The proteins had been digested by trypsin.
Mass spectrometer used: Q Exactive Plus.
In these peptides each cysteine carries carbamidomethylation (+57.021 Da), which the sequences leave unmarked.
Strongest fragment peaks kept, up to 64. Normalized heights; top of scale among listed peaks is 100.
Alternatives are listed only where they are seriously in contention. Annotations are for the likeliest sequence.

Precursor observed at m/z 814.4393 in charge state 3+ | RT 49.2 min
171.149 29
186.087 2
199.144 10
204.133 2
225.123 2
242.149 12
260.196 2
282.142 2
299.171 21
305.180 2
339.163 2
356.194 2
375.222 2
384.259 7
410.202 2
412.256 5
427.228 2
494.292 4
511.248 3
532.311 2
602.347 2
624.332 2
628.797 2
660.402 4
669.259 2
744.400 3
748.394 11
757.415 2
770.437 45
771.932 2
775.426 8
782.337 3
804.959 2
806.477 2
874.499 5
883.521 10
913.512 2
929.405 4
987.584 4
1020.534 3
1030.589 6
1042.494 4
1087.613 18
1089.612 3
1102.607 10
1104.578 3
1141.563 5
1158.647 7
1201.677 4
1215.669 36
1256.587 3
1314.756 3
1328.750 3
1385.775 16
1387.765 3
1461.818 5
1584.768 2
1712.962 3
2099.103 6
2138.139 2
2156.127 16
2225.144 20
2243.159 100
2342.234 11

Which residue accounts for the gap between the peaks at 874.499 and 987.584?
They sit 113.085 apart, and that matches leucine or isoleucine (L/I) (residue mass 113.084).

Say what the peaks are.
y2 +GK 204.133
y3 +T 305.180
y5 +NL 532.311
y6 +K 660.402
y7 +D 775.426
y8 +V 874.499
y9 +L 987.584
y9^2 494.292
y10 +D 1102.607
y11 +V 1201.677
y12 +L 1314.756
y13 +F 1461.818
y16^2 +NHL 913.512
y19 +GTD 2099.103
y20 +G 2156.127
y21 +S 2243.159
y21^3 748.394
y22 +V 2342.234
b2 +VV 199.144
y7-H2O 757.415
y20-H2O 2138.139
y21-H2O 2225.144
a2 171.149

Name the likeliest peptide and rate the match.
VVSGGTDNHLFLVDLVDKNLTGK
Assignment confidence: 99%
Lower-ranked matches: none close
Probable co-eluting peptide: IQGIGAGFIPANLDLK (2+), giving b2 242.149, y2 260.196, b3 299.171, y3 375.222, b4 412.256, y5 602.347, b8 744.400, y7 770.437, y8 883.521, y9 1030.589, y10 1087.613, y11 1158.647, y12 1215.669, y13 1328.750, y14 1385.775